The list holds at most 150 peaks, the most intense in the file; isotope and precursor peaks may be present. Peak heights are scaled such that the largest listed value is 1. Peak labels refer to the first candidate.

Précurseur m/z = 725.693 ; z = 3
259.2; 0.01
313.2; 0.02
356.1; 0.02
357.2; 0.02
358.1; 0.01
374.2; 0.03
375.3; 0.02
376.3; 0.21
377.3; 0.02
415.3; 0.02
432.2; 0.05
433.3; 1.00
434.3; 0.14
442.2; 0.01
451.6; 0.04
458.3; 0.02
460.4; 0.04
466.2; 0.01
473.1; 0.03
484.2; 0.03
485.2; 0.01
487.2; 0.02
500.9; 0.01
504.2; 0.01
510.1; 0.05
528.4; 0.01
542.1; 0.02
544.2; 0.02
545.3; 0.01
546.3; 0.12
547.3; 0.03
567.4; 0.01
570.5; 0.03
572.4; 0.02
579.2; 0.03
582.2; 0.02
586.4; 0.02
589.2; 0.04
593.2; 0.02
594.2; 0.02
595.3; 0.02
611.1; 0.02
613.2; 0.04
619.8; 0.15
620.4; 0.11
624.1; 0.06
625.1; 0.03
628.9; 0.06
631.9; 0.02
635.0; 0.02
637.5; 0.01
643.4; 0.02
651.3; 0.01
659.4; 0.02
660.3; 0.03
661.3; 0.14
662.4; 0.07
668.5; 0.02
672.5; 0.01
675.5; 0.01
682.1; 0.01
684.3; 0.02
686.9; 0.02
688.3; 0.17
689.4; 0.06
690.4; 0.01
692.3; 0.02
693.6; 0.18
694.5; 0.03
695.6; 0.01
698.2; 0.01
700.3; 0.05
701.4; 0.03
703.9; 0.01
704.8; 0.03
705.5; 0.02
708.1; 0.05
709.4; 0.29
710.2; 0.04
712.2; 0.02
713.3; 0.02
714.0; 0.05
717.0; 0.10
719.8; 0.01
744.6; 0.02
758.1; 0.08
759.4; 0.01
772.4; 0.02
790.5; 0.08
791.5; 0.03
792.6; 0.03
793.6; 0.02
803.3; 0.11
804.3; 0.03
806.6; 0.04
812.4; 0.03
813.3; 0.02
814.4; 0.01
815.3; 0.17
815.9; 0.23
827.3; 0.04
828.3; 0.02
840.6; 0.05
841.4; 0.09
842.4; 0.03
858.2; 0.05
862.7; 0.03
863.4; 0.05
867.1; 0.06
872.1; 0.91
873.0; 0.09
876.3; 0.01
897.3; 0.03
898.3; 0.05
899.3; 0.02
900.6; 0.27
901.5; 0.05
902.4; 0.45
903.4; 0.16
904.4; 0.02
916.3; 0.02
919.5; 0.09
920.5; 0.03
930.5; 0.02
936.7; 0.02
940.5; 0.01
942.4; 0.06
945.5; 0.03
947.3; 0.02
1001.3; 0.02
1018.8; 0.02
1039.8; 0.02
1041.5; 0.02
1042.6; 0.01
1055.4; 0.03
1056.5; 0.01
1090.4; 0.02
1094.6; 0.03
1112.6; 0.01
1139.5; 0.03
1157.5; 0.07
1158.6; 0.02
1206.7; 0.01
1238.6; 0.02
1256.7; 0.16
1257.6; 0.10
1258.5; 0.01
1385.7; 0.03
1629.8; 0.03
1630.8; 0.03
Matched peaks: y2 = 433.3, b14²⁺ = 872.1, b6 = 902.4, b15²⁺ = 900.6, y1 = 376.3, b11²⁺ = 693.6, b13²⁺ = 815.3, b4 = 688.3, b6+i = 903.4, b10 or y10-NH3 = 1256.7, b10-H2O²⁺ = 619.8, y4 = 661.3, y2+i = 434.3, y3 = 546.3, b5 = 803.3, y6 = 919.5, b12²⁺ = 758.1, y5 = 790.5, y4+i = 662.4, b9 = 1157.5, b4+i = 689.4, a2 = 432.2, b3 = 589.2, b13 = 1629.8, b13+i = 1630.8, a4 = 660.3, b9²⁺ = 579.2, y6+i = 920.5, b9-H2O = 1139.5, b11 = 1385.7, b5+i = 804.3, y5+i = 791.5, y3+i = 547.3, y11²⁺ = 686.9, y4-H2O = 643.4, y1+i = 377.3
Best candidate: (tmt)-DDEVDVDGT(-h2o)VEEDLGK(tmt) (toss-up) or (tmt)-DDEVDVD(-h2o)GTVEEDLGK(tmt) (toss-up)

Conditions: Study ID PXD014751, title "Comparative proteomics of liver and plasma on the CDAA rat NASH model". The sample was taken from Rattus norvegicus. Conditions of this sample: strain: Han Wistar (RjHan:WI); time: 12 weeks on diet; diet: CDAA and CSAA animals mixed in one TMT plex. For digestion, trypsin was used. MS2 spectra: CID, acquired on Orbitrap Fusion Lumos. Expect fragment mass errors of up to 0.5 m/z.